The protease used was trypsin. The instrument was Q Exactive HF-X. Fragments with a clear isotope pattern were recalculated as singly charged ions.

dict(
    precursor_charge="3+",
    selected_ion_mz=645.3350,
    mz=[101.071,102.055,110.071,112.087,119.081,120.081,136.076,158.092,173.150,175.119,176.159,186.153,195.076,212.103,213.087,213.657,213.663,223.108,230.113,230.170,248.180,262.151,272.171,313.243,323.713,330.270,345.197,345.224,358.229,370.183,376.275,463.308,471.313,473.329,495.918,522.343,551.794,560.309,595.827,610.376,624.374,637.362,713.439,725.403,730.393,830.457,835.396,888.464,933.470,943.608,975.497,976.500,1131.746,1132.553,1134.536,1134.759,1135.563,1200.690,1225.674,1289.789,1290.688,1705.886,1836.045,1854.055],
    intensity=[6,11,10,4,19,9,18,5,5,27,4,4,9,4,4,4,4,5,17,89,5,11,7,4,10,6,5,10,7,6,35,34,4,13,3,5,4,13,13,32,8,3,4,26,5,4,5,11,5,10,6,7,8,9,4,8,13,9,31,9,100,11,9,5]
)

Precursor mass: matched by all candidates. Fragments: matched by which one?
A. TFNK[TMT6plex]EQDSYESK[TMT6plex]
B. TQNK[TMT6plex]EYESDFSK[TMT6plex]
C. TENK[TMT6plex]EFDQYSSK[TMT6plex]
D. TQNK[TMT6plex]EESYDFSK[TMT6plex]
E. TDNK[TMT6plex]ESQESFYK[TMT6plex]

D - TQNK[TMT6plex]EESYDFSK[TMT6plex].

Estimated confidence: very high
Peaks accounted for: 101.071 immonium Q, 102.055 immonium E, 120.081 immonium F, 136.076 immonium Y, 212.103 b2-H2O, 213.087 b2-NH3, 230.113 b2, 230.170 tag ion, 376.275 y1, 463.308 y2, 610.376 y3, 725.403 y4, 730.393 int NK[TMT6plex]EE, 830.457 b5, 888.464 y5, 975.497 y6, 976.500 y6 iso1